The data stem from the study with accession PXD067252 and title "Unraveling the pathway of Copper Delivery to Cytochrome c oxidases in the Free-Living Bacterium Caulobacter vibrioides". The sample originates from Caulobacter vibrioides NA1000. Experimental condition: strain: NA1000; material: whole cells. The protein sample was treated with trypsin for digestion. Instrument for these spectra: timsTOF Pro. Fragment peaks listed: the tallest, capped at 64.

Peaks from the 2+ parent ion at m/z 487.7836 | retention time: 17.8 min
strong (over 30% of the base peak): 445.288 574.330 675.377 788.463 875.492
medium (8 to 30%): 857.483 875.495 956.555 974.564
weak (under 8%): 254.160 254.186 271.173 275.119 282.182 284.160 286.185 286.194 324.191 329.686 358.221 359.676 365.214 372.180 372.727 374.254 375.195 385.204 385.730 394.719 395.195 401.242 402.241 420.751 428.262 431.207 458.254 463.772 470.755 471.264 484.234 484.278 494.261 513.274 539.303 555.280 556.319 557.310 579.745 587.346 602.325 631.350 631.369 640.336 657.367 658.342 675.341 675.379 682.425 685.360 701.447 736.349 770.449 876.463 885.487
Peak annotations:
- y7, 788.463
- y5, 574.330
- y4, 445.288
- prec, 974.564
- y8, 875.495
- y8-H2O, 857.483
- b3-H2O, 282.182
- y7-H2O, 770.449
- y6-H2O, 657.367
- y7-H2O²⁺, 385.730
- y6, 675.379
- y5-NH3, 557.310
- y2-NH3, 286.185
- y3, 374.254
- y5-H2O, 556.319
- b4, 401.242
- y4-NH3, 428.262
Top hit: VSLTEAAKR
Posterior probability: 99%
Modified residues: none
Elemental formula: C41H75N13O14
Calculated monoisotopic mass: 973.5556 Da
Precursor error: -3.1 ppm
Matched intensity: 52%
Bond coverage: 6 of 8
From protein: DUF883 domain-containing protein (CCNA_03674, A0A0H3CC69)
Taxon: Caulobacter vibrioides
Precursor neutral mass: 973.553 Da
Residues the ladder does not order: A7-R9